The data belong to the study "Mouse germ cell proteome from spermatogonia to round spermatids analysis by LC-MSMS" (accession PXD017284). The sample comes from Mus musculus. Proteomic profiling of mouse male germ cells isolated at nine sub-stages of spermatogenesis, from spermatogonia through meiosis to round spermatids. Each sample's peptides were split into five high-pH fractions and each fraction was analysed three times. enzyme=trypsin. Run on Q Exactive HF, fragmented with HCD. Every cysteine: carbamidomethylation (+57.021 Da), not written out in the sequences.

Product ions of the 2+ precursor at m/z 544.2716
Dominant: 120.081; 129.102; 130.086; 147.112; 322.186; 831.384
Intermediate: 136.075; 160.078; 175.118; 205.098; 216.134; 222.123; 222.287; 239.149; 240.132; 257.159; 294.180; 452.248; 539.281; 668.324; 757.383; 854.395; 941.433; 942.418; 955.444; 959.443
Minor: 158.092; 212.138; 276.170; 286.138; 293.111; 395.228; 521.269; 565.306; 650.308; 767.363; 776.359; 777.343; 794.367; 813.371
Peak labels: 147.112: y1, 294.180: y2, 395.228: y3, 452.248: y4, 539.281: y5, 668.324: y6, 831.384: y7, 959.443: y8, 257.159: b2, 794.367: b7, 941.433: b8, 129.102: y1-H2O, 130.086: y1-NH3, 276.170: y2-H2O, 521.269: y5-H2O, 650.308: y6-H2O, 813.371: y7-H2O, 942.418: y8-NH3, 239.149: b2-H2O, 240.132: b2-NH3, 776.359: b7-H2O, 777.343: b7-NH3, 293.111: int. YE, 120.081: immonium F, 136.075: immonium Y
Interpretation: KQYESGTFK (0.99)
Modifications: none
Elemental formula: C49H74N12O16
Mass error: -5.4 ppm
Matched intensity: 74%
Bond coverage: 8 of 8
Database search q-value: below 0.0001
Protein match: Uridine 5'-monophosphate synthase (Umps, P13439)
Protein positions: 324-332
Organism: Mus musculus
Order taken from the database: none